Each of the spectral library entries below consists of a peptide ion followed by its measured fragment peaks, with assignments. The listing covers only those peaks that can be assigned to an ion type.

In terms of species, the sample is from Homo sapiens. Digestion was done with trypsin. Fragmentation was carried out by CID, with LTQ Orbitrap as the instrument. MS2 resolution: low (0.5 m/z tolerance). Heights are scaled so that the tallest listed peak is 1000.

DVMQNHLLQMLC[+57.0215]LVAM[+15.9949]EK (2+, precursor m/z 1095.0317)
494.21   278 [y4];
838.59   402 [b7];
839.55   155 [b7 13C];
866.46   216 [y7];
867.56   112 [y7 13C];
934.50   107 [b8-NH3];
951.59   383 [b8];
952.65   162 [b8 13C];
979.53   251 [y8];
980.46   116 [y8 13C];
988.11   219 [y16 2+];
1037.94   1000 [y17 2+];
1079.49   393 [b9];
1080.54   199 [b9 13C];
1210.68   212 [b10];
1211.67   152 [b10 13C];
1238.62   302 [y10];
1239.60   166 [y10 13C];
1323.78   319 [b11];
1324.73   237 [b11 13C];
1351.59   284 [y11];
1352.67   260 [y11 13C];
1596.87   221 [b13];
1597.89   148 [b13 13C];
1695.93   617 [b14];
1696.99   452 [b14 13C];
1766.90   134 [b15]
Confidence in the match: confident, 99%

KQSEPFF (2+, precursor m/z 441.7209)
166.05   218 [y1];
313.28   31 [y2];
410.20   270 [y3];
411.08   21 [y3 13C];
473.26   255 [b4];
539.37   57 [y4];
570.31   36 [b5];
717.40   1000 [b6];
718.51   63 [b6 13C]
Confidence in the match: fairly confident, 85%

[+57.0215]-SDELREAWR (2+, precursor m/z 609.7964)
389.21   31 [b3];
415.89   429 [y6 2+];
432.36   176 [y3];
433.36   28 [y3 13C];
471.38   159 [y7-H2O 2+];
480.53   1000 [y7 2+];
538.05   60 [y8 2+];
543.46   37 [y4-H2O];
561.40   122 [y4];
562.47   27 [y4 13C];
658.48   44 [b5];
700.50   72 [y5-NH3];
701.46   24 [y5-NH3 13C];
770.46   23 [b6-NH3];
787.38   148 [b6];
788.55   38 [b6 13C];
813.58   67 [y6-NH3];
814.50   26 [y6-NH3 13C];
858.52   114 [b7];
859.59   34 [b7 13C];
942.57   63 [y7-NH3];
1044.53   186 [b8];
1045.59   71 [b8 13C]
Confidence in the match: fairly confident, 85%